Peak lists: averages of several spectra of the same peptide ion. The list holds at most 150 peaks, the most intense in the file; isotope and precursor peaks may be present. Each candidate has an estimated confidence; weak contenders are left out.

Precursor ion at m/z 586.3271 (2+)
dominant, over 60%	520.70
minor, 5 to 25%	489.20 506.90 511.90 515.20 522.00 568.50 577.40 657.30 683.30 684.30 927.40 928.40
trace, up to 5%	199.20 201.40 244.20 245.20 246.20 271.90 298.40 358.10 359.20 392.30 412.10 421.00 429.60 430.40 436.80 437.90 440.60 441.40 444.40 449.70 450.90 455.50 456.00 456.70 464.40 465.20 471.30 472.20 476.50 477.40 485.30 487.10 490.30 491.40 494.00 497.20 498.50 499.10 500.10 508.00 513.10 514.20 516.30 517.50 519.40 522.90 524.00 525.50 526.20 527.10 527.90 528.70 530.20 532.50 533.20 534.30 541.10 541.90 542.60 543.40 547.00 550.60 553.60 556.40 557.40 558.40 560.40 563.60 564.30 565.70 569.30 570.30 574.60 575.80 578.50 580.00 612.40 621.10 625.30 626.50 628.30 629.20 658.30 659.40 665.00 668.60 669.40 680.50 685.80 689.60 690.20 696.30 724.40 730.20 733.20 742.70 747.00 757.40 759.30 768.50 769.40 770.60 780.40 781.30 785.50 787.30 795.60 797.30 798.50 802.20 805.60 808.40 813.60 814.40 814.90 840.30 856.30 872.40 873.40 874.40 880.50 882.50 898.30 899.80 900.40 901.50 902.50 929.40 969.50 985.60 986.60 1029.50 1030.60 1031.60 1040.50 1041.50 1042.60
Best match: AAESRPAPFLI
P(correct): 99%
Chemical formula: C54H86N14O15
Intensity explained: 67%
Organism: Escherichia coli
Residues whose order the peaks leave open: A1-E3, S4-R5, P6-A7, P8-F9
Peak annotations:
  245.20 y2
  489.20 y4
  490.30 y4 isotope
  511.90 b10-H2O²⁺
  515.20 b5
  516.30 b5 isotope
  520.70 b10²⁺
  577.40 precursor-H2O²⁺
  657.30 y6
  658.30 y6 isotope
  683.30 b7
  684.30 b7 isotope
  900.40 y8
  901.50 y8 isotope
  927.40 b9
  928.40 b9 isotope
  1040.50 b10
  1041.50 b10 isotope

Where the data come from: Organism: Escherichia coli. Tandem mass spectra were obtained by CID. Fragment masses are of low resolution, good to about 0.5 m/z.